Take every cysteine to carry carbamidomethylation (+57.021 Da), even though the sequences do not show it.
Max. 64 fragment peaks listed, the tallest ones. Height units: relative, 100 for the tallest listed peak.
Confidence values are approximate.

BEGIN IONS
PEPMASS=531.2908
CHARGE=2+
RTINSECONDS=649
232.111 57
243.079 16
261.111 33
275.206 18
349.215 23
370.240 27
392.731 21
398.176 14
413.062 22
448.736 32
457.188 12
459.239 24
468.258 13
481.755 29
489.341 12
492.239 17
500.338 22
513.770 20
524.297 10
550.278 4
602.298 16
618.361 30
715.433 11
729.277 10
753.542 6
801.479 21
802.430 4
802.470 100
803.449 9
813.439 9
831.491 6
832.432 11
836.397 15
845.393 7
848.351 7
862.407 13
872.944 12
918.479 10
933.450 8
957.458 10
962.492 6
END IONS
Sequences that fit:
* VCSPETLKK (90%)
Mods: only the fixed ones
Chemical formula: C45H80N12O15S
Backbone bonds with an ion: 5 of 8
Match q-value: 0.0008
Peak labels: 232.111 (a2), 275.206 (y2), 349.215 (y6-H2O^2), 392.731 (y7-H2O^2), 481.755 (y8^2), 489.341 (y4), 715.433 (y6), 802.470 (y7), 962.492 (y8)

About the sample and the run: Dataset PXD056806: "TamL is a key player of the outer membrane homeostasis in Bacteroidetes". The sample was obtained from Flavobacterium johnsoniae. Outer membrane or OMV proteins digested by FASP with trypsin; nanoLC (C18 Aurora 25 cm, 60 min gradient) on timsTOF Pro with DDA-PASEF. Recorded for this sample: medium: CYE medium. The protein sample was treated with trypsin for digestion. Which instrument? timsTOF Pro.